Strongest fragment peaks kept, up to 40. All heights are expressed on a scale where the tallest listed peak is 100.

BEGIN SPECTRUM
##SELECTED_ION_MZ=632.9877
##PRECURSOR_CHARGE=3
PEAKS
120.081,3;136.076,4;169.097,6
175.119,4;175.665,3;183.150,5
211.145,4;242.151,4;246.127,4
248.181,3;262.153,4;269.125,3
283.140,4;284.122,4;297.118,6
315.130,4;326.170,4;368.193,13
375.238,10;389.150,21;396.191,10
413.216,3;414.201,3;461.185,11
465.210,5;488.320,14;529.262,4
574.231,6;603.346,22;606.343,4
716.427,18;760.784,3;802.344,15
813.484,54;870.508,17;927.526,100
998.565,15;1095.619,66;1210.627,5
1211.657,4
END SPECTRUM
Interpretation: EAGGVC[Carbamidomethyl]IDPAGGPLDLLSR
Probability: 99%
Close rivals: none
Modified residues: carbamidomethylation on C6 | Chemical formula: C80H133N23O28S | Error: +0.1 ppm | Bonds covered: 14 of 18 | Observed mass: 1895.941 Da | Order taken from the database: E1-G4, I7-D8
Assignments: 175.119: y(1) | 262.153: y(2) | 375.238: y(3) | 488.320: y(4) | 603.346: y(5) | 716.427: y(6) | 813.484: y(7) | 870.508: y(8) | 927.526: y(9) | 998.565: y(10) | 1095.619: y(11) | 315.130: b(4) | 414.201: b(5) | 574.231: b(6) | 802.344: b(8) | 297.118: b(4)-18 | 396.191: b(5)-18 | 169.097: internal PA | 183.150: internal PL-28 | 211.145: internal PL | 283.140: internal PAGG | 284.122: internal DPA | 326.170: internal IDP | 389.150: internal C[Carbamidomethyl]ID

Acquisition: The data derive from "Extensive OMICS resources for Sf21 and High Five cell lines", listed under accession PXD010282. Species listed for the study: Spodoptera frugiperda and Trichoplusia ni. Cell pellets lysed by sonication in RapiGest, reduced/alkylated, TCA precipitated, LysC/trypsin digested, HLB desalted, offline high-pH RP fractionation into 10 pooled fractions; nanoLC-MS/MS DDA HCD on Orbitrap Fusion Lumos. The sample: strain: High Five; material: cells; extract: tryptic peptides, high pH reversed-phase prefractionated; method: MaxQuant Andromeda peak list, HCD FTMS. Protease for the digest: trypsin. Processing: isotope clusters collapsed and converted to charge 1; other peaks left as measured.